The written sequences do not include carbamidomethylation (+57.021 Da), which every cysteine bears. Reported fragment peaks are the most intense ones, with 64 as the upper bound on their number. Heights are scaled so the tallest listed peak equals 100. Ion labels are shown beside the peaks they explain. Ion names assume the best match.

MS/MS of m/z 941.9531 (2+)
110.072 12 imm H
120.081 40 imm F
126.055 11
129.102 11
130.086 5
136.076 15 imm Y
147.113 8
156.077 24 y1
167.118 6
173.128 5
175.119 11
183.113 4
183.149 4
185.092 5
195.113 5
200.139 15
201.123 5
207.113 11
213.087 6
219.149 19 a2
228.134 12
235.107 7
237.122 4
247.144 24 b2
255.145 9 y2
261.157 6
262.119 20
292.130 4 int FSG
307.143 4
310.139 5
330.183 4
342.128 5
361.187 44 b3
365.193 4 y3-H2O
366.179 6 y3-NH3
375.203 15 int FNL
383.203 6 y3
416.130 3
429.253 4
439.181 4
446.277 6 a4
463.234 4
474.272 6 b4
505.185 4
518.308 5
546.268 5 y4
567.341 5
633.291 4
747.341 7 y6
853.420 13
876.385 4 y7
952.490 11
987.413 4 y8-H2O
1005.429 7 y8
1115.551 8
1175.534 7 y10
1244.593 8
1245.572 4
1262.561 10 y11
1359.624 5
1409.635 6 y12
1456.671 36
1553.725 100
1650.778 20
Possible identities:
  VFNLFSGIEENSYQVH (confidence 99%)
PTMs: none
Calculated mass: 1881.8897 Da
Precursor error: +1.0 ppm
Matched intensity: 41%
Bonds covered: 12 of 15
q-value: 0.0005
Residues whose order the peaks leave open: V1-F2, G7-I8, N11-S12

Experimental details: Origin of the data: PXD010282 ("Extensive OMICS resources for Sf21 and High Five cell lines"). The study covers Spodoptera frugiperda and Trichoplusia ni. Recorded for this sample: strain: Sf21; material: cells; extract: tryptic peptides, high pH reversed-phase prefractionated; method: MaxQuant Andromeda peak list, HCD FTMS. Proteins were proteolysed with trypsin. Fragment peaks have been charge-reduced to 1+ wherever their charge could be determined.